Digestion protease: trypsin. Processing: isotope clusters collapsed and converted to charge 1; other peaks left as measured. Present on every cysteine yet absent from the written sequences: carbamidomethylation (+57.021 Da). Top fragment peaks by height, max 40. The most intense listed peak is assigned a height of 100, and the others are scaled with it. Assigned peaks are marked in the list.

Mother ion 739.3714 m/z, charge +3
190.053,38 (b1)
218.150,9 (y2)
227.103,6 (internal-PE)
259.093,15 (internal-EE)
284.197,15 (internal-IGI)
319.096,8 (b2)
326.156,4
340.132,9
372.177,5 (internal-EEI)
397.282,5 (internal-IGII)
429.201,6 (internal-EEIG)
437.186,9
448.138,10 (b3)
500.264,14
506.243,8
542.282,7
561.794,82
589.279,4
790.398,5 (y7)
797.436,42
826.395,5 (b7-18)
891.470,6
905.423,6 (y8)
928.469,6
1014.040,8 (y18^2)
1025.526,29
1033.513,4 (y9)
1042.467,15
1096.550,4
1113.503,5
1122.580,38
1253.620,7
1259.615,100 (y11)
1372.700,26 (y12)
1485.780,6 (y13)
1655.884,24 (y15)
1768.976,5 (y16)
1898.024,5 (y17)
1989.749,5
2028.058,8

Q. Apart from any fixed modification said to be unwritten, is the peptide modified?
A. Yes. Modification list: acetylation on the N-terminus and oxidation on M1.

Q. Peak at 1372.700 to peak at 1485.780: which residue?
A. Gap 113.080: leucine or isoleucine (L/I), residue mass 113.084.

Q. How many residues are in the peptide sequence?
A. 19 amino acid residues.

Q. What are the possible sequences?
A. (ac)-M(ox)EEIGIILPEKDDQITDAK
Match probability: 99%